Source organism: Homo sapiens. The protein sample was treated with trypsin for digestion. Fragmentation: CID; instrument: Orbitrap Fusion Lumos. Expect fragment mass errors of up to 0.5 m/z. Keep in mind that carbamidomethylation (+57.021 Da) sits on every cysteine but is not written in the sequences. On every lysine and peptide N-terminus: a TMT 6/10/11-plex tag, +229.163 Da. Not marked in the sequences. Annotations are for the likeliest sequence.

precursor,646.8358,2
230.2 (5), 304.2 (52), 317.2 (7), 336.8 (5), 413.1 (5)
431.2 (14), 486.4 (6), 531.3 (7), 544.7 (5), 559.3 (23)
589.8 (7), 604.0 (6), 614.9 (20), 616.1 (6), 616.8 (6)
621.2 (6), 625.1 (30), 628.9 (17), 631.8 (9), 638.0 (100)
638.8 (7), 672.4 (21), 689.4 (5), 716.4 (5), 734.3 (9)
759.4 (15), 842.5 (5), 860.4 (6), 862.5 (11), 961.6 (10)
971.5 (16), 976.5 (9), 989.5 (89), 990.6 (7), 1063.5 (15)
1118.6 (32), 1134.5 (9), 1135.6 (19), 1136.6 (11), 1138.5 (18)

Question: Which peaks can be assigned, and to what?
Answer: 304.2 y2 +ER, 621.2 y5 +STE, 734.3 y6 +L, 862.5 y8 +GA, 976.5 y9 +N, 317.2 b1 +S, 431.2 b2 +N, 559.3 b4 +GA, 672.4 b5 +L, 759.4 b6 +S, 860.4 b7 +T, 989.5 b8 +E, 1118.6 b9 +E, 716.4 y6-H2O, 413.1 b2-H2O, 842.5 b7-H2O, 971.5 b8-H2O, 531.3 a4, 638.0 parent-H2O 2+, 990.6 b8 13C

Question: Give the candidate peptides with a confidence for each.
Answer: SNGALSTEER, firm

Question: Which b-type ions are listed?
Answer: b1, b2, b4, b5, b6, b7, b8 and b9.

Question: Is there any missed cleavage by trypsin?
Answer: No missed sites.

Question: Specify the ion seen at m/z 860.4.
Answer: You are looking at b7 at m/z 860.4, which corresponds to the first 7 residues (SNGALST), charge 1+.